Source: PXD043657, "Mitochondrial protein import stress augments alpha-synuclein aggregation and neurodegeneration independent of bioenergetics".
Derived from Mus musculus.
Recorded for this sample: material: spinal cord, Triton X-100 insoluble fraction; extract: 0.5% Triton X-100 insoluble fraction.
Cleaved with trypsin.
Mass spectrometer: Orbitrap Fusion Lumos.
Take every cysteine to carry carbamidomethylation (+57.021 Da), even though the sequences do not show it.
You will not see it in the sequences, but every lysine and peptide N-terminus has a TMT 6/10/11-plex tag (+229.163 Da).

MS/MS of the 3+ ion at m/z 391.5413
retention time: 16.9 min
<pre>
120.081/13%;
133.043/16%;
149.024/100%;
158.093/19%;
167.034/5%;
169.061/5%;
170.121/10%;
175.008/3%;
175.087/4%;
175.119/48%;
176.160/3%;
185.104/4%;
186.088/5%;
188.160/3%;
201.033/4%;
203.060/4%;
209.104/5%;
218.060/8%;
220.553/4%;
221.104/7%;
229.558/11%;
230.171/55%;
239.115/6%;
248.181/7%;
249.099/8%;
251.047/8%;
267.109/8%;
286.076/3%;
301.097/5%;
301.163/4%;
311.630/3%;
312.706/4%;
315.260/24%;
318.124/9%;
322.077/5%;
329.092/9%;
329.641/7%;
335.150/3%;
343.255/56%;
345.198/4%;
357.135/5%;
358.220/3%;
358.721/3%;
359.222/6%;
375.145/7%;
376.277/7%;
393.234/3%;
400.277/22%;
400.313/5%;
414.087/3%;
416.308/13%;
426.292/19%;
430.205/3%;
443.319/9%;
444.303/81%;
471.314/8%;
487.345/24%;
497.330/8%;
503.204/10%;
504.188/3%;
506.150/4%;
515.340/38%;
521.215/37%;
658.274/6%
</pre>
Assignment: LTAHEGCR
Chance of being right: 99%
Formula: C45[13C]4H82N15[15N]O15S; Calculated mass: 1171.5971 Da; Mass error: +4.2 ppm; Explained intensity: 62%; Backbone bonds with an ion: 6 of 7; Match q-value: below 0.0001; Order not shown by the fragments: E5-G6
What each peak is: 133.04 [C(cam) immonium], 158.09 [y1-NH3], 175.12 [y1], 209.10 [int. AH], 218.06 [int. GC], 230.17 [whole tag], 239.12 [int. HE-CO], 249.10 [int. HE-H2O], 267.11 [int. HE], 315.26 [a1], 318.12 [y2-NH3], 329.64 [y5++], 335.15 [y2], 343.26 [b1], 375.15 [y3-NH3], 416.31 [a2], 426.29 [b2-H2O], 444.30 [b2], 487.35 [a3], 497.33 [b3-H2O], 503.20 [y4-H2O], 504.19 [y4-NH3], 515.34 [b3], 521.22 [y4], 658.27 [y5]